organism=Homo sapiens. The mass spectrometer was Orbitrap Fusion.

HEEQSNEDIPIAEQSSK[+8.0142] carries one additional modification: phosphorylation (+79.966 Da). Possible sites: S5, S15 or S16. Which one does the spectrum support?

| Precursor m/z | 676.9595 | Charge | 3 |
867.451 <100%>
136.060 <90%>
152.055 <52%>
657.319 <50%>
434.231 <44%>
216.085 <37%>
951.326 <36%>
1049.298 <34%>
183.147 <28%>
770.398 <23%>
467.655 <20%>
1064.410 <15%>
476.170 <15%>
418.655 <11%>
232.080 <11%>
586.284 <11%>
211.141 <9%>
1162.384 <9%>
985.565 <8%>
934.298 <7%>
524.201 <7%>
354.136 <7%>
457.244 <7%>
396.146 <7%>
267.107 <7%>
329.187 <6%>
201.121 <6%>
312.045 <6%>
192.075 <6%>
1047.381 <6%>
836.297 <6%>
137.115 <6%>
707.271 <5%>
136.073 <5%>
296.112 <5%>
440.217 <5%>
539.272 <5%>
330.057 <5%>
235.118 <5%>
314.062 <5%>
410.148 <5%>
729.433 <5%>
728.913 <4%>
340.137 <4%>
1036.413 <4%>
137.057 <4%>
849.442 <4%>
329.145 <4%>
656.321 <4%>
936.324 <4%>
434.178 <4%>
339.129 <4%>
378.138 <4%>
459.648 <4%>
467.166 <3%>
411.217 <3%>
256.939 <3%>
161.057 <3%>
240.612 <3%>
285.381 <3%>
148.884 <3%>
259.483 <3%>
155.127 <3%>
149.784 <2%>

There is a fit between y8++ at 434.231, y6 at 657.319 and y8 at 867.451 and S5, and none between y8++ at 434.231, y6 at 657.319 and y8 at 867.451 and S15. The assignment to S5 agrees with y8++ at 434.231, y6 at 657.319 and y8 at 867.451, while the assignment to S16 does not. The location is S5: HEEQS[+79.9663]NEDIPIAEQSSK[+8.0142].

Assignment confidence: 0.99
Annotation: 155.13 (y1); 329.19 (y3); 457.24 (y4); 586.28 (y5); 657.32 (y6); 770.40 (y7); 867.45 (y8); 434.23 (y8++); 267.11 (b2); 396.15 (b3); 524.20 (b4); 934.30 (b7); 467.66 (b7++); 1049.30 (b8); 1162.38 (b9); 137.12 (y1-H2O); 440.22 (y4-NH3); 849.44 (y8-H2O); 539.27 (y10-H2O++); 378.14 (b3-H2O); 707.27 (b6-H3PO4); 354.14 (b6-H3PO4++); 836.30 (b7-H3PO4); 418.66 (b7-H3PO4++); 951.33 (b8-H3PO4); 476.17 (b8-H3PO4++); 1064.41 (b9-H3PO4); 183.15 (int(IP-CO)); 211.14 (int(IP)); 329.15 (int(AEQ)); 411.22 (int(PIAE))